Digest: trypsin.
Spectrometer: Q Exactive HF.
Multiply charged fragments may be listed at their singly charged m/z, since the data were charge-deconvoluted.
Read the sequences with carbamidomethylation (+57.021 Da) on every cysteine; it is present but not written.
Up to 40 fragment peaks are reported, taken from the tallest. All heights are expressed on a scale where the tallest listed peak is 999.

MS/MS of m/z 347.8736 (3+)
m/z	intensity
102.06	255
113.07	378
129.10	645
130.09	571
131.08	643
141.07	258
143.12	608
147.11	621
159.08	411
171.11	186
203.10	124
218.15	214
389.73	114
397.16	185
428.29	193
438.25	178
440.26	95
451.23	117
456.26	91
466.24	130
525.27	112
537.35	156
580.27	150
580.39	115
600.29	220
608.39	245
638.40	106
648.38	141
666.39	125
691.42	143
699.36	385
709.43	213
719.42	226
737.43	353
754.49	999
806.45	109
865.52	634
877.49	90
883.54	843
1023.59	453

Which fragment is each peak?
{"y1 +K": 147.11, "y2 +A": 218.15, "y4 +PL": 428.29, "y7 +GLR": 754.49, "y8 +E": 883.54, "b2 +GT": 159.08, "y1-H2O": 129.10, "y1-NH3": 130.09, "y8-H2O": 865.52, "b2-H2O": 141.07, "b8-H2O": 806.45, "b9-H2O": 877.49, "a2": 131.08, "int. GL-CO": 143.12, "int. GL": 171.11, "int. EGLR": 456.26, "imm(E)": 102.06}

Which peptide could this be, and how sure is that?
GTEGLRPLAK [almost certain, 99%]